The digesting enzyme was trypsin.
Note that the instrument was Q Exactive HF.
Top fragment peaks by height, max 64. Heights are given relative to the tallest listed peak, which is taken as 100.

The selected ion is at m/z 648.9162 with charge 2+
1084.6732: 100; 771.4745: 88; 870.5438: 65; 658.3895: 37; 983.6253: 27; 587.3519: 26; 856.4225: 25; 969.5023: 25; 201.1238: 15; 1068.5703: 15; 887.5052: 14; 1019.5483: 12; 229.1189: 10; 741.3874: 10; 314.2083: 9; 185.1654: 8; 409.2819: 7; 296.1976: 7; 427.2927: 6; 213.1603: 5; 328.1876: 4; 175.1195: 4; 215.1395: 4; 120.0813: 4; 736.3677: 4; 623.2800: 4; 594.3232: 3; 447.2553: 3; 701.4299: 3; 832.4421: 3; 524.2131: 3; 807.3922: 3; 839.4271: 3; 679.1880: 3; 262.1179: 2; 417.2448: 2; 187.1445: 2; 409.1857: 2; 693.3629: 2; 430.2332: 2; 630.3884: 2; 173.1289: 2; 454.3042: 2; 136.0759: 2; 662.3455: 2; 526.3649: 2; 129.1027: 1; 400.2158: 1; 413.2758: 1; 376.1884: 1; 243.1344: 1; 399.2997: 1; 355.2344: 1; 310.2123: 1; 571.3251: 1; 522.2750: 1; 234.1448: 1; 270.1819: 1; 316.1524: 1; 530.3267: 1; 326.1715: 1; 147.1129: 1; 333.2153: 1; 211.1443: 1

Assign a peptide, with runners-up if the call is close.
VITLVIAGIIER [0.99]

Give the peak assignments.
| m/z | ion |
|---|---|
| 175.1195 | y1 |
| 185.1654 | a2 |
| 187.1445 | internal IT-28 |
| 213.1603 | b2 |
| 215.1395 | internal IT |
| 243.1344 | internal IE |
| 296.1976 | b3-18 |
| 314.2083 | b3 |
| 355.2344 | internal IAGI |
| 399.2997 | a4 |
| 400.2158 | y3-17 |
| 409.2819 | b4-18 |
| 417.2448 | y3 |
| 427.2927 | b4 |
| 526.3649 | b5 |
| 530.3267 | y4 |
| 587.3519 | y5 |
| 658.3895 | y6 |
| 771.4745 | y7 |
| 870.5438 | y8 |
| 983.6253 | y9 |
| 1084.6732 | y10 |

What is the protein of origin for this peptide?
SAG-related sequence SRS59K (BN1205_000377, V4Z2X6, Toxoplasma gondii), residues 193 to 204.

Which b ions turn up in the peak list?
b2, b3, b4 and b5.